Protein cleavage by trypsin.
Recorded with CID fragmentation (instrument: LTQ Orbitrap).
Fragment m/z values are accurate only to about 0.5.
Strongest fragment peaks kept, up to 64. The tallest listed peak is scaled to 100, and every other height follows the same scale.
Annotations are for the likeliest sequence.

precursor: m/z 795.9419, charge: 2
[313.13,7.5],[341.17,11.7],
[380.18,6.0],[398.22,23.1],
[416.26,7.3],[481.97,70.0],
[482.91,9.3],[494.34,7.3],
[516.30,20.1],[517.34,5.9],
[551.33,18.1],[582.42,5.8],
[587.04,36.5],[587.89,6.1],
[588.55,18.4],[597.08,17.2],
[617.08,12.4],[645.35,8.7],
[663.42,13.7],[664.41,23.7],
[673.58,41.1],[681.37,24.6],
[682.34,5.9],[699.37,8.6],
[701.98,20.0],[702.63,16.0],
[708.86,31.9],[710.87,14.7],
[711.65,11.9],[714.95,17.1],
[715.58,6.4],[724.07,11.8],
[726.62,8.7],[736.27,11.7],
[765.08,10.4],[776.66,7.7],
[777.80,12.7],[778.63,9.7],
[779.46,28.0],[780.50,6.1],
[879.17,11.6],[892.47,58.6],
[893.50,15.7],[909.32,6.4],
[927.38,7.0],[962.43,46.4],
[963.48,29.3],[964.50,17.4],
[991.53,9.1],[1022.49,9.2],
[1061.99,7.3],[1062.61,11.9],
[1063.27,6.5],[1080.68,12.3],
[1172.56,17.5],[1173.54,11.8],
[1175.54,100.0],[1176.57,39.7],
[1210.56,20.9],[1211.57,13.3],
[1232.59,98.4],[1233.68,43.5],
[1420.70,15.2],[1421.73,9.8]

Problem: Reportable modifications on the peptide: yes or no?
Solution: Negative.

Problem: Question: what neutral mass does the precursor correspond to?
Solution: By the relation M = (m/z − 1.00728) × 2, M is 1589.869 Da.

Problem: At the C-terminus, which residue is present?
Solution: K, lysine.

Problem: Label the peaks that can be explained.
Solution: 494.34 [y4]; 551.33 [y5 +G]; 664.41 [y6 +I]; 779.46 [y7 +D]; 892.47 [y8 +I]; 991.53 [y9 +V]; 1175.54 [y11 +PS]; 588.55 [y11++]; 1232.59 [y12 +G]; 617.08 [y12++]; 673.58 [y13++ +I]; 724.07 [y14++ +T]; 416.26 [b5]; 699.37 [b8 +PSV]; 927.38 [b10 +ID]; 341.17 [b4-H2O]; 398.22 [b5-H2O]; 582.42 [b7-H2O]; 681.37 [b8-H2O]; 909.32 [b10-H2O]; 1022.49 [b11-H2O]; 780.50 [y7 M+1]; 893.50 [y8 M+1]; 1176.57 [y11 M+1]; 1233.68 [y12 M+1]

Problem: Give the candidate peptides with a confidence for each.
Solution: SGTIGPSVIDIGALYK
Posterior probability: 99%
Not ruled out: none close

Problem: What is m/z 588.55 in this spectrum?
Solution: You are looking at y11++ at m/z 588.55, which corresponds to the last 11 residues (PSVIDIGALYK), charge 2+.

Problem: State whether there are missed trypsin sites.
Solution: Missed sites: 0.

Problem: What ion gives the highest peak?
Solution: At m/z 1175.54: y11, corresponding to the last 11 residues (PSVIDIGALYK), charge 1+.

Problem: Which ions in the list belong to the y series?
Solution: y4, y5, y6, y7, y8, y9, y11, y12, y13 and y14.